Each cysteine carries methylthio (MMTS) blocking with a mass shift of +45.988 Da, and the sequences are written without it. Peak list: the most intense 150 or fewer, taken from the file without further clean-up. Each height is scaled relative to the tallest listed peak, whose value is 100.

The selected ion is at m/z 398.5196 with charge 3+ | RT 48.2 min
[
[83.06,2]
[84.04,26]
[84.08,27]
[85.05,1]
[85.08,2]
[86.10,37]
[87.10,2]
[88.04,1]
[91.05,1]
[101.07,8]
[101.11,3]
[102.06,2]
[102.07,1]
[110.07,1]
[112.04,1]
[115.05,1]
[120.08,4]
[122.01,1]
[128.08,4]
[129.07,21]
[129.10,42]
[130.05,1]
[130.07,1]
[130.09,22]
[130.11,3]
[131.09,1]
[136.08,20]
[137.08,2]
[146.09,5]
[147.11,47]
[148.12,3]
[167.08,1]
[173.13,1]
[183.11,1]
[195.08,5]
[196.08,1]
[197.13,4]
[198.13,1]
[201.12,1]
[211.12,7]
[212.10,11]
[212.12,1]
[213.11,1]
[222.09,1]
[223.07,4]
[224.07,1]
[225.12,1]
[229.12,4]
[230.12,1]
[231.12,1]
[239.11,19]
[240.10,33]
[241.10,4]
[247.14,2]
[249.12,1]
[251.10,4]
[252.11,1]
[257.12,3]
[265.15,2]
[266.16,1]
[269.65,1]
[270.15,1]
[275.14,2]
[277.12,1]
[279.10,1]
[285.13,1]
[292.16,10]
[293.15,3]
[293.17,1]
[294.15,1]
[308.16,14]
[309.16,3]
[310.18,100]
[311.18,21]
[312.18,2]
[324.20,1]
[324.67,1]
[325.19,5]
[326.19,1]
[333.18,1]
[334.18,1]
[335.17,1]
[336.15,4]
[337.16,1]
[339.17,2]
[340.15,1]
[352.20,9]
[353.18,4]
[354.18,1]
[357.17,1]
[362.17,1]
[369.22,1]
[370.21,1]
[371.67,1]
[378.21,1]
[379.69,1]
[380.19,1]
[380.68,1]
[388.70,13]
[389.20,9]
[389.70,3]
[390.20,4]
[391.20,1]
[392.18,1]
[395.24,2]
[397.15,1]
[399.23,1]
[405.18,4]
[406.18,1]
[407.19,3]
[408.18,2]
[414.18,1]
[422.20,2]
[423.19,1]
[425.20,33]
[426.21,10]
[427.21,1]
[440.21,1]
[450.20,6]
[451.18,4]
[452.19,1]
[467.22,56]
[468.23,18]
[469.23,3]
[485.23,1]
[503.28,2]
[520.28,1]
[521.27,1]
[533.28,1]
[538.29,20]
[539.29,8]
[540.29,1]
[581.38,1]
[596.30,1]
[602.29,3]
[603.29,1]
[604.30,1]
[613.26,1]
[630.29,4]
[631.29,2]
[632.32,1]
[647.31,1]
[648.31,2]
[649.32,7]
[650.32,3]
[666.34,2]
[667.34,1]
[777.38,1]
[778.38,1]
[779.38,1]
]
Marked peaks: y1 = 147.11; y3 = 333.18; y4 = 390.20; y5 = 503.28; y6 = 632.32; y1-H2O = 129.10; y1-NH3 = 130.09; b8-NH3^2 = 451.18; a1 = 122.01; immonium E-H2O = 84.04; immonium K-NH3 = 84.08; immonium L/I = 86.10; immonium K = 101.11; immonium E = 102.06; immonium H = 110.07; immonium F = 120.08; immonium E-H2O isotope = 85.05; immonium K-NH3 isotope = 85.08; immonium L/I isotope = 87.10; y1-NH3 isotope = 131.09; y1 isotope = 148.12; y4 isotope = 391.20
Leading candidate: CKHFELGGEK (confidence 0.90)
Modifications: only the fixed ones
Organism: Saccharomyces cerevisiae
Observed mass: 1192.537 Da
Order not shown by the fragments: C1-F4, G8-E9

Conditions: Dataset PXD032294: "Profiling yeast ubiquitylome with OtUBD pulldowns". In terms of species, the sample is from Saccharomyces cerevisiae. The study tests an affinity resin built from a high-affinity ubiquitin-binding domain (OtUBD) for enriching ubiquitylated proteins from budding yeast lysates. One experiment compares OtUBD resin with a control resin under native and denaturing lysis. A second compares OtUBD-enriched ubiquitylomes of wild-type yeast with E3 ligase deletion strains (bre1Δ, pib1Δ) by label-free quantitation. Sample conditions: material: whole cell lysate, affinity pulldown eluate; medium: YPD; time: mid-exponential phase. Proteins were digested with trypsin. Which instrument? Q Exactive.